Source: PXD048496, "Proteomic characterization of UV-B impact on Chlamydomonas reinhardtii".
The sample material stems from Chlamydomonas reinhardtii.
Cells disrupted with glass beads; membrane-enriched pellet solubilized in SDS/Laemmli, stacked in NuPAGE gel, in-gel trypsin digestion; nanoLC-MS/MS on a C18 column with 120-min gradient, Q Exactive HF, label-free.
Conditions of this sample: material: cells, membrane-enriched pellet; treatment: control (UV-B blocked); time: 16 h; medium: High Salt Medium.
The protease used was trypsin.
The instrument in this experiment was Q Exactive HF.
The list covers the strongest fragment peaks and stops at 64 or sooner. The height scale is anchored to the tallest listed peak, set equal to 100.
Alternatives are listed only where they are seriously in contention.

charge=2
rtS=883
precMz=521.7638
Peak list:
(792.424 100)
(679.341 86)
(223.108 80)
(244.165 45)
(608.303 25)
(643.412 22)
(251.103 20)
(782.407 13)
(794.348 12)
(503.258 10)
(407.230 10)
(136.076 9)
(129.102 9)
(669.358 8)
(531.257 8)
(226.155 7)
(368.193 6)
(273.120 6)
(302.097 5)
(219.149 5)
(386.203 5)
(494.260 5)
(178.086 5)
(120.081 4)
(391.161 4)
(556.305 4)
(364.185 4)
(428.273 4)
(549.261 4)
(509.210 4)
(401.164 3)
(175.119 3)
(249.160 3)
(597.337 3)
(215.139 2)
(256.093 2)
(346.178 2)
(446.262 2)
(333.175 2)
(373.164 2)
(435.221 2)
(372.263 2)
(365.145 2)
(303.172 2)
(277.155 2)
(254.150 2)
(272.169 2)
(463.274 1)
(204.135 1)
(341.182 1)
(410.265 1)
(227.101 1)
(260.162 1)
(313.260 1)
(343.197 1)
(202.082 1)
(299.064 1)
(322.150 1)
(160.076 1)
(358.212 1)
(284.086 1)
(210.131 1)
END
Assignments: y2 244.165; y3 407.230; y4 494.260; y5 608.303; y6 679.341; y7 792.424; b2 251.103; b3 364.185; b4 435.221; b5 549.261; y1-H2O 129.102; y2-H2O 226.155; b3-H2O 346.178; b5-H2O 531.257; a2 223.108; NS internal 202.082; YL-CO internal 249.160; ANS internal 273.120; YL internal 277.155; NSY internal 365.145; LANS internal 386.203; imm(Y) 136.076
Peptide call: SYLANSYPK, 0.99
PTMs: none
Chemical formula: C48H71N11O15
Monoisotopic mass: 1041.5131 Da
Share of listed intensity explained: 74%
From protein: ATP synthase subunit alpha, chloroplastic (atpA, P26526)
Residues: 463-471
Organism: Chlamydomonas reinhardtii
Order taken from the database: S1-Y2, P8-K9